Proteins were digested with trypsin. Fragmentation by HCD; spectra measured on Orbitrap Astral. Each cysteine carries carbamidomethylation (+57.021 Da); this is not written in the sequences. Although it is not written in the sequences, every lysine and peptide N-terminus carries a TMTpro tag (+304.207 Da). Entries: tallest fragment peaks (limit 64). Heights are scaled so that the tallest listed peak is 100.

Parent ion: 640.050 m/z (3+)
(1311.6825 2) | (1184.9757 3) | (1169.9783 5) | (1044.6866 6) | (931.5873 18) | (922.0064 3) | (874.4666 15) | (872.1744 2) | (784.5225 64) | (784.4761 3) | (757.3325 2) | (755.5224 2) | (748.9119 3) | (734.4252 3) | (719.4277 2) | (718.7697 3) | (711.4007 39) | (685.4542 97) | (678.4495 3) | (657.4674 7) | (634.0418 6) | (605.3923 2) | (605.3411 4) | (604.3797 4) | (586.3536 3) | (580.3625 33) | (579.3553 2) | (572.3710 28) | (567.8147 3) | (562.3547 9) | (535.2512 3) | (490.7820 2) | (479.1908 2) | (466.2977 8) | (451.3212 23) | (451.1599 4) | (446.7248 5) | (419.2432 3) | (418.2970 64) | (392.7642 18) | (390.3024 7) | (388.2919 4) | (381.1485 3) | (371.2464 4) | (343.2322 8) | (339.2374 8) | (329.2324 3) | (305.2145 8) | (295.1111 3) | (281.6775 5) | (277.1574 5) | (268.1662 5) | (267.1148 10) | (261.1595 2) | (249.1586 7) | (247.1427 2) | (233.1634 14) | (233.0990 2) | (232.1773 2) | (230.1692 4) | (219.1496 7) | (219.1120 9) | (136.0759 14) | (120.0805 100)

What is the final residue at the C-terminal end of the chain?
That is lysine (K).

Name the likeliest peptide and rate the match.
LPGLVFLYMEK
Match confidence: 99%

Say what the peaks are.
imm. F	120.0805
imm. Y	136.0759
int. VF-CO	219.1496
int. FL-CO	233.1634
int. VF	247.1427
int. FL	261.1595
int. YM-CO	267.1148
int. PGL	268.1662
y(2)-H2O++	281.6775
int. YM	295.1111
whole tag	305.2145
a(1)	390.3024
b(1)	418.2970
y(1)	451.3212
y(2)-H2O	562.3547
y(6)++	567.8147
b(3)	572.3710
y(2)	580.3625
precursor-H2O+++	634.0418
b(4)	685.4542
y(3)	711.4007
b(5)	784.5225
y(4)	874.4666
b(6)	931.5873
b(7)	1044.6866

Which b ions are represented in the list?
b1, b3, b4, b5, b6 and b7.